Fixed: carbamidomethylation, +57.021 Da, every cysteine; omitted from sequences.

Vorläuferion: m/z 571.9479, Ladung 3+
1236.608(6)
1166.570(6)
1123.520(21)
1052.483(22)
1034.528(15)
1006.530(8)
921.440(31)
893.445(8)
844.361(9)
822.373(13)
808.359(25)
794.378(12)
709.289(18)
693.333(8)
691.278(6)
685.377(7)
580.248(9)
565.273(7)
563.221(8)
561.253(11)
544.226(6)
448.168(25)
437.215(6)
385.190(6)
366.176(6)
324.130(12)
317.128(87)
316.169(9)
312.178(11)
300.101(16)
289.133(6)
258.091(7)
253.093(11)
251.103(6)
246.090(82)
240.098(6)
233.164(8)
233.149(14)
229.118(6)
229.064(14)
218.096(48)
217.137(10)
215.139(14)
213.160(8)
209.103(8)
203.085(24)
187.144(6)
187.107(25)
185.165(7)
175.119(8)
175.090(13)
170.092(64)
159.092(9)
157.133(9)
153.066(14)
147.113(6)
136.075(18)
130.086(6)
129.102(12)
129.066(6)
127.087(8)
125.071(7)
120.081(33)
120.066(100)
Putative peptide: NMAMLVEQQAHDILT, probable, 90%
Modified residues: none; Calculated monoisotopic mass: 1712.8226 Da; Precursor mass error: -0.4 ppm; Bonds covered: 6 of 14; Observed mass: 1712.822 Da; Residues whose order the peaks leave open: N1-M2, V6-I13
Peak labels: 120.07 = y1, 215.14 = y2-H2O, 218.10 = a2, 229.06 = b2-NH3, 233.15 = y2, 246.09 = b2, 289.13 = a3, 300.10 = b3-NH3, 316.17 = int(AML), 317.13 = b3, 324.13 = int(AHD), 366.18 = int(HDI), 437.22 = int(AHDI), 448.17 = b4, 544.23 = b5-NH3, 561.25 = b5

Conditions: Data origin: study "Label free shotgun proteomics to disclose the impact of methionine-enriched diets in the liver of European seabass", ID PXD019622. Organism: Dicentrarchus labrax. Experimental condition: material: liver; time: 85 days of feeding. Digestion enzyme: trypsin. For these measurements the instrument was Q Exactive.